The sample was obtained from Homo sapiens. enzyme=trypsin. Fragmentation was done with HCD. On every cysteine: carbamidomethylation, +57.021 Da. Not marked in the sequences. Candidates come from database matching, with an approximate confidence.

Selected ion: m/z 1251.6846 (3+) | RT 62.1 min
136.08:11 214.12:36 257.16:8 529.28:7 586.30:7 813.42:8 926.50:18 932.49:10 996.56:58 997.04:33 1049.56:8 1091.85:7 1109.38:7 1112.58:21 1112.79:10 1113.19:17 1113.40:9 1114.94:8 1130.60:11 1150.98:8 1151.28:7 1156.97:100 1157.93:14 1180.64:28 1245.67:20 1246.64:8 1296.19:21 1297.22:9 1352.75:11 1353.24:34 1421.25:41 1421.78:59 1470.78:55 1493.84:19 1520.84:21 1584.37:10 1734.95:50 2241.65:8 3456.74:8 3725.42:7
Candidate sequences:
1) GGVAPGFQVVHLNAVTVDNRLDNLQLVPWGWRPK | 0.90
Modified residues: none | Theoretical neutral mass: 3752.0063 Da | Bond coverage: 11 of 33 | Protein match: Zinc finger MYND domain-containing protein 19 (ZMYND19, Q96E35) | Location: 78-111 | Residues the ladder does not order: G1-V3, P5-F7, Q8-V9, N13-D18, N19-D22, N23-V27, P28-G30, W31-K34
Matched peaks:
926.50: y7+
1493.84: y12+
996.56: y16++
1296.19: y22++
1352.75: y23++
1421.25: y24++
1470.78: y25++
1734.95: y30++
1180.64: y31+++
214.12: b3+
586.30: b7+
813.42: b9+
1049.56: b11+
1130.60: b22++
1584.37: b30++
1245.67: precursor-H2O+++
529.28: int(PGFQV)